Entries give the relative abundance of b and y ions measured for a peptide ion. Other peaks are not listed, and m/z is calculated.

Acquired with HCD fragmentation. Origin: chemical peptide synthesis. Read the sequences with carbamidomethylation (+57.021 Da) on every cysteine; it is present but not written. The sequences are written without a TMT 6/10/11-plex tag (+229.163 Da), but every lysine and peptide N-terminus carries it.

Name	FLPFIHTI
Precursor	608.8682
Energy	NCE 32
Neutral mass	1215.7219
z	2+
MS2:
(233.150;7) y2
(370.208;21) y3
(377.239;9) b1
(490.323;29) b2
(492.797;39) b6^2
(543.321;40) b7^2
(587.375;5) b3
(734.444;56) b4
(847.528;100) b5

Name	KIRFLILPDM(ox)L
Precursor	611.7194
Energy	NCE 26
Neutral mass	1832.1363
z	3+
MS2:
(132.102;4) y1
(279.137;12) y2
(394.164;1) y3
(491.217;31) y4
(558.887;3) b5^2
(604.301;5) y5
(615.429;22) b6^2
(671.971;100) b7^2
(778.010;46) b9^2
(851.528;16) b10^2

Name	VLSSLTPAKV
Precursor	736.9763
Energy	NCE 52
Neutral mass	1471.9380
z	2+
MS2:
(329.239;100) b1
(442.323;42) b2
(475.344;14) y2
(529.355;36) b3
(546.381;6) y3
(616.387;31) b4
(643.434;18) y4
(729.471;6) b5
(744.482;2) y5
(830.518;2) b6

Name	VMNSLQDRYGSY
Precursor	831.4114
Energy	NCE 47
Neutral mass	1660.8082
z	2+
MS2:
(182.081;32) y1
(269.113;15) y2
(326.135;4) y3
(329.239;91) b1
(460.279;62) b2
(574.322;73) b3
(645.299;45) y5
(661.354;100) b4
(760.326;5) y6
(774.438;23) b5
(902.497;8) b6
(1017.524;19) b7
(1333.584;5) y11